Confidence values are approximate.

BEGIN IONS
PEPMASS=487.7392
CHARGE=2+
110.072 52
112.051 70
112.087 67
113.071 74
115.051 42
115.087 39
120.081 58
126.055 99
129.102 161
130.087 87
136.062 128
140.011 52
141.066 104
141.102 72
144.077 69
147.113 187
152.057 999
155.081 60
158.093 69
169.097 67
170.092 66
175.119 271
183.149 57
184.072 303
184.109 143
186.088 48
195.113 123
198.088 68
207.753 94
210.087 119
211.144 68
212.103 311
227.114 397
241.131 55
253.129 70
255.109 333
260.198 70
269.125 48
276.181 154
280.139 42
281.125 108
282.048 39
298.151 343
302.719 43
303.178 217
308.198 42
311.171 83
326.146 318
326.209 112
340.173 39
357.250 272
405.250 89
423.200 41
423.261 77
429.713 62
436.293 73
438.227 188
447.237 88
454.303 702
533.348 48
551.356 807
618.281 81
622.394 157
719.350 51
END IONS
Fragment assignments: 551.356 (y5), 454.303 (y4), 255.109 (b4-H3PO4), 326.146 (b5-H3PO4), 184.072 (b3-H3PO4), 357.250 (y3), 147.113 (y1), 129.102 (y1-H2O), 622.394 (y6), 276.181 (y5++), 405.250 (internal PPPL), 130.087 (y1-NH3), 436.293 (y4-H2O), 260.198 (y2), 308.198 (internal PPL), 115.051 (b2), 423.200 (b6-H3PO4), 282.048 (b3)
Proposed sequence: GGS[Phospho]AAPPPLK
Confidence: firm, 99%
Modified residues: phosphorylation on S3 | Molecular formula: C40H68N11O15P | Calculated mass: 973.4634 Da | Mass error: +0.5 ppm | Matched intensity: 41% | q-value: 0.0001 | Source protein: Far upstream element-binding protein 2 (NCU09352, Q7S2N6) | Taxon: Neurospora crassa | Measured neutral mass: 973.464 Da | Order not fixed by the main ion series: none

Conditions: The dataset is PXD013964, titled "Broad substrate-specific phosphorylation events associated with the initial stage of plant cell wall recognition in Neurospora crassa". The material is from Neurospora crassa. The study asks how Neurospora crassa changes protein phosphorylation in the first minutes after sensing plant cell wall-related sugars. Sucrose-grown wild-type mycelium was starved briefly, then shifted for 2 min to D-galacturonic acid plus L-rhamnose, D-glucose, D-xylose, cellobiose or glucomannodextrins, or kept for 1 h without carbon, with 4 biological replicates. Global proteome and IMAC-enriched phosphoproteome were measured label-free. Experimental condition: strain: FGSC 2489; genotype: wild type; medium: Vogel's salts, pre-grown on 2% sucrose; treatment: D-xylose; dose: 2 mM; time: 2 minute; extract: IMAC phosphopeptide enrichment. The proteins were cleaved with trypsin. Measured on Q Exactive.